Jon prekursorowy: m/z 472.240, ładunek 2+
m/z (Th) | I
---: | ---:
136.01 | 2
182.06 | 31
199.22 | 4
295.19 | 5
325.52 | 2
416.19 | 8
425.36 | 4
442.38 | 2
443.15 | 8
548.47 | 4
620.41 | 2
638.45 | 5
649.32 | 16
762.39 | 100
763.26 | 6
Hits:
  VC(cam)GKGFIY (moderate, 70%)
Peak assignments: imm Y = 136.01 | y1 = 182.06 | y2 = 295.19 | y3 = 442.38 | b6 = 649.32 | b7 = 762.39 | b7 isotope = 763.26

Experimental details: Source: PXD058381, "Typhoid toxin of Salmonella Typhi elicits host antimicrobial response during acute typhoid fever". Material from Homo sapiens was analysed. Experimental condition: material: blood plasma, immunodepleted of 14 abundant proteins. Proteolysis: trypsin. Instrument: LTQ Orbitrap Elite; fragmentation: CID. Fragments were measured at unit resolution, so match them within 0.5 m/z.